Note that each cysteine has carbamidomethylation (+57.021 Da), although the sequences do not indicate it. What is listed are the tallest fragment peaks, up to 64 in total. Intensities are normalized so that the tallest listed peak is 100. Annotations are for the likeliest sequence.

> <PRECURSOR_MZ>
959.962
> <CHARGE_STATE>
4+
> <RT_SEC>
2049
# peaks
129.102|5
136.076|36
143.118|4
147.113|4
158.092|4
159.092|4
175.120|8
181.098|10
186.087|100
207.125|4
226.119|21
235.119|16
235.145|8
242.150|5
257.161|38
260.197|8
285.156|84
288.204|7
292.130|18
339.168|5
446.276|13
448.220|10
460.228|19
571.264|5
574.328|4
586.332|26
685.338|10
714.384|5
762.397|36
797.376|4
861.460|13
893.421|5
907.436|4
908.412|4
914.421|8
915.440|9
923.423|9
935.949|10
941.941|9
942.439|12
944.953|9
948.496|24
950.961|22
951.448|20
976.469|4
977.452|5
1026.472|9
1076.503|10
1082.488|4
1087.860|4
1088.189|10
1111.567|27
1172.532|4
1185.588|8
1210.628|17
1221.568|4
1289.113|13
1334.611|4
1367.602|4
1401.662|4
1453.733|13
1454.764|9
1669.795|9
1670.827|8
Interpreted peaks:
y1 +K 147.113
y2 +L 260.197
y3 +W 446.276
y4 +Q 574.328
y6 +GM 762.397
y7 +V 861.460
y8 +S 948.496
y9 +Y 1111.567
y10 +V 1210.628
y23 2+ 1289.113
y25 2+ +PQ 1401.662
y29 3+ 1087.860
b2 +[Carbamyl]-AA 186.087
b3 +V 285.156
b4 +Y 448.220
y1-H2O 129.102
b18-NH3 2+ 1026.472
a2 158.092
a3 257.161
int(PH-CO) 207.125
int(QP) 226.119
int(PH) 235.119
int(YQ) 292.130
int(PQPH) 460.228
int(PQPHPQ) 685.338
immonium Y 136.076
immonium W 159.092
y29 3+ isotope 1088.189
Leading candidate: [Carbamyl]-AAVYQPQPHPQPPPYGHCVTDSGVVYSVGMQWLK
How sure: 90%
Matched intensity: 65%
Cleavages seen: 15 of 33
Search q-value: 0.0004
Organism: Homo sapiens
Observed mass: 3835.819 Da
Order taken from the database: A1-A2, P6-H9, P10-Q11, P12-V24, G29-M30

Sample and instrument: Taxonomy: Homo sapiens. Experimental condition: material: serum; clinical group: HLA-conferred type 1 diabetes risk. The proteins were cleaved with trypsin. Instrument: Q Exactive HF, HCD.